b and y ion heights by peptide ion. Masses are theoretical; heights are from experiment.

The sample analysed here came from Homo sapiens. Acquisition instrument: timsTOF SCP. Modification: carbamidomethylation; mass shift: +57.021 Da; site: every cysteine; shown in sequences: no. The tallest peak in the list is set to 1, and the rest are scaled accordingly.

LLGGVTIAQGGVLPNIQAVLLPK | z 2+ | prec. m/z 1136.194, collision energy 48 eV
(244.166,0.97) <y(2)>; (341.218,0.41) <b(4)>; (357.250,1.00) <y(3)>; (440.287,0.52) <b(5)>; (470.334,0.46) <y(4)>; (541.334,0.86) <b(6)>
(569.402,0.31) <y(5)>; (640.439,0.26) <y(6)>; (654.419,1.00) <b(7)>; (725.456,0.57) <b(8)>; (768.498,0.56) <y(7)>; (853.514,0.39) <b(9)>
(881.582,0.24) <y(8)>; (910.536,0.63) <b(10)>; (967.557,0.26) <b(11)>; (995.625,0.37) <y(9)>; (1066.625,0.50) <b(12)>; (1092.678,0.95) <y(10)>
(1179.710,0.44) <b(13)>; (1205.762,0.39) <y(11)>; (1304.830,0.24) <y(12)>; (1361.851,0.10) <y(13)>; (1418.873,0.42) <y(14)>; (1546.932,0.26) <y(15)>
(1617.969,0.13) <y(16)>

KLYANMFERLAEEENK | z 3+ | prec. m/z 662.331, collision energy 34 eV
(242.186,0.37) <b(2)>; (261.156,0.31) <y(2)>; (390.198,0.37) <y(3)>; (405.250,0.45) <b(3)>; (476.287,0.12) <b(4)>; (519.241,0.23) <y(4)>
(577.295,0.23) <b(9)(2+)>; (590.330,0.37) <b(5)>; (632.812,0.36) <y(10)(2+)>; (648.284,0.32) <y(5)>; (719.321,0.14) <y(6)>; (721.370,0.28) <b(6)>
(733.877,0.19) <b(12)(2+)>; (755.354,0.60) <y(12)(2+)>; (790.872,0.41) <y(13)(2+)>; (798.398,0.33) <b(13)(2+)>; (832.405,0.17) <y(7)>; (862.919,0.29) <b(14)(2+)>
(872.404,1.00) <y(14)(2+)>; (919.941,0.22) <b(15)(2+)>; (928.946,0.73) <y(15)(2+)>; (988.506,0.13) <y(8)>; (1264.617,0.15) <y(10)>; (1266.666,0.15) <b(10)>

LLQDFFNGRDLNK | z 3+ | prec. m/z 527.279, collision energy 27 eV
(355.234,0.38) <b(3)>; (374.240,0.63) <y(3)>; (408.720,0.70) <y(7)(2+)>; (470.261,0.37) <b(4)>; (482.254,0.43) <y(8)(2+)>; (489.267,0.35) <y(4)>
(555.788,0.40) <y(9)(2+)>; (613.302,0.78) <y(10)(2+)>; (677.331,1.00) <y(11)(2+)>; (702.389,0.17) <y(6)>; (733.873,0.22) <y(12)(2+)>; (816.432,0.37) <y(7)>
(963.501,0.20) <y(8)>; (1110.569,0.25) <y(9)>

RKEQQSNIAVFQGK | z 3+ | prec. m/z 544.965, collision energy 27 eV
(332.193,0.43) <y(3)>; (335.685,0.61) <b(5)(2+)>; (379.201,0.43) <b(6)(2+)>; (436.223,0.39) <b(7)(2+)>; (479.261,1.00) <y(4)>; (492.765,0.46) <b(8)(2+)>
(528.283,0.26) <b(9)(2+)>; (542.305,0.38) <b(4)>; (577.817,0.51) <b(10)(2+)>; (578.330,0.32) <y(5)>; (649.367,0.75) <y(6)>; (651.352,0.27) <b(11)(2+)>
(670.363,0.48) <b(5)>; (757.395,0.27) <b(6)>; (762.451,0.28) <y(7)>; (871.438,0.08) <b(7)>; (984.522,0.22) <b(8)>

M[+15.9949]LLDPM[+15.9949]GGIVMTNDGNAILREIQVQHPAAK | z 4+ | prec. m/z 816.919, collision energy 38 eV
(374.211,0.69) <b(3)>; (386.240,0.16) <y(4)>; (489.238,0.60) <b(4)>; (523.299,0.58) <y(5)>; (586.291,0.43) <b(5)>; (651.357,0.71) <y(6)>
(733.326,1.00) <b(6)>; (750.426,0.32) <y(7)>; (787.462,0.66) <y(14)(2+)>; (790.347,0.46) <b(7)>; (847.369,0.45) <b(8)>; (872.995,0.54) <y(16)(2+)>
(930.508,0.77) <y(17)(2+)>; (960.453,0.95) <b(9)>; (987.529,0.76) <y(18)(2+)>; (1038.053,0.39) <y(19)(2+)>; (1103.573,0.78) <y(20)(2+)>; (1209.650,0.59) <y(22)(2+)>